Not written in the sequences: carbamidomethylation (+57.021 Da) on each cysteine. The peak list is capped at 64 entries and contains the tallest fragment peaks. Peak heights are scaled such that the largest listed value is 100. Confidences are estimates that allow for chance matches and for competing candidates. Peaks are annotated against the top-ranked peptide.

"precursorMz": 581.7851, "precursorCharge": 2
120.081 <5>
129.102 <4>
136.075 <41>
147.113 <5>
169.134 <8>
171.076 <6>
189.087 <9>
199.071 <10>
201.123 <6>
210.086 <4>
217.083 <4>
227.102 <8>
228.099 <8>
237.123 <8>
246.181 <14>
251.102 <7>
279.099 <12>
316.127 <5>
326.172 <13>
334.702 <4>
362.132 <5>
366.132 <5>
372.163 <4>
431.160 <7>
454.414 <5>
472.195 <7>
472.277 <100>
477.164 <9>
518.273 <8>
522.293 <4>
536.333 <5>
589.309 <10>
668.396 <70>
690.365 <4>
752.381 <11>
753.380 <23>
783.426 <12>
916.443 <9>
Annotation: 147.113 y1 +K, 246.181 y2 +V, 472.277 y4 +PE, 668.396 y6 +PV, 334.702 y6 2+, 783.426 y7 +D, 217.083 b2 +ES, 129.102 y1-H2O, 199.071 b2-H2O, 362.132 b3-H2O, 477.164 b4-H2O, 189.087 a2, 227.102 PE internal, 251.102 SY internal, 279.099 YD internal, 326.172 VPE internal, 366.132 SYD internal, 522.293 PVPEV internal, 136.075 Y immonium
Leading candidate: ESYDPVPEVK
Est. probability: 0.99
Competing matches: none found
Mods: none | Error: +0.2 ppm | From protein: Hydroxysteroid dehydrogenase-like protein 2 (Hsdl2, Q4V8F9) | Taxon: Rattus norvegicus | Precursor neutral mass: 1161.556 Da | Stretches of unproven order: E1-S2, P5-V6, P7-E8

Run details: Sample source (organism): Rattus norvegicus. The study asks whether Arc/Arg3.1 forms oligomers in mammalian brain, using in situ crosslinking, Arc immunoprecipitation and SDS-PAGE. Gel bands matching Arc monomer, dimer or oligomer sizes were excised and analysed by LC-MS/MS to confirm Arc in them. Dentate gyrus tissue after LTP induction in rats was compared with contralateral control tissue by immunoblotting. Proteolysis was carried out with trypsin. Note that the data were acquired on Orbitrap Exploris 480 with HCD fragmentation.